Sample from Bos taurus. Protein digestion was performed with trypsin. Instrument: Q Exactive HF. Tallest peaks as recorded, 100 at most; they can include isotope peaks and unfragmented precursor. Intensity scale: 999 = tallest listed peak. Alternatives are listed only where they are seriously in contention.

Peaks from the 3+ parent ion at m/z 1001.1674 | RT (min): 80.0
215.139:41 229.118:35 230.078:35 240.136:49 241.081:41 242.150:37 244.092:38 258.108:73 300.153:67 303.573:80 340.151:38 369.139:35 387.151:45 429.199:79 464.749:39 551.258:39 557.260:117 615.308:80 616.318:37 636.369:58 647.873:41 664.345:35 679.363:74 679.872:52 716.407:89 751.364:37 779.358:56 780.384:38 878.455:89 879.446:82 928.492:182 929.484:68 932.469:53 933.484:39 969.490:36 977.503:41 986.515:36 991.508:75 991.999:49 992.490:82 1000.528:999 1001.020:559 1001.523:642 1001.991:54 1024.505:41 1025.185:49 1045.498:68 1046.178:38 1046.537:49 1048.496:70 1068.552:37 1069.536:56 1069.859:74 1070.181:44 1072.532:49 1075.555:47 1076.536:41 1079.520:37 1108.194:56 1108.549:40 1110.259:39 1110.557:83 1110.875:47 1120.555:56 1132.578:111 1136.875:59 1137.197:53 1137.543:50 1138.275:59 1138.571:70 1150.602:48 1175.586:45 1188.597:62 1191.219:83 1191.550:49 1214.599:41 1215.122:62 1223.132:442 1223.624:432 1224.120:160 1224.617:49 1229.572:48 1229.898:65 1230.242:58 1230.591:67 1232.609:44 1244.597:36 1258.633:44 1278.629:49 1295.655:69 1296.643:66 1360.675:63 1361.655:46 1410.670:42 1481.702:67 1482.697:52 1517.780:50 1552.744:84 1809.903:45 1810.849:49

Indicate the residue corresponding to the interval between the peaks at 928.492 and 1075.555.
gap=147.063; residue=phenylalanine (F); residue mass=147.068

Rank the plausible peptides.
VAEEQPPNTLIGSLAADYGFPDVGHLYK [0.99]

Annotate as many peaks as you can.
258.108 -> internal AAD, 300.153 -> b3, 369.139 -> internal EEQ-H2O, 387.151 -> internal EEQ, 429.199 -> b4, 464.749 -> y8^2, 557.260 -> b5, 636.369 -> internal PPNTLI, 716.407 -> y6, 751.364 -> b7, 928.492 -> y8, 1075.555 -> y9, 1079.520 -> b10, 1132.578 -> y10, 1175.586 -> b11-NH3, 1214.599 -> y23-NH3^2, 1223.132 -> y23^2, 1223.624 -> y23^2 iso1, 1224.120 -> y23^2 iso2, 1224.617 -> y23^2 iso3, 1232.609 -> b12-NH3, 1278.629 -> y11-NH3, 1295.655 -> y11, 1410.670 -> y12, 1481.702 -> y13, 1482.697 -> y13 iso1, 1552.744 -> y14, 1809.903 -> y17

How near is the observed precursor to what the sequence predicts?
m/z (calc) = 1001.1696; error = -2.2 ppm.

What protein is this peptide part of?
Protocadherin 1 (PCDH1, A0AAA9SN71), residues 64 to 91.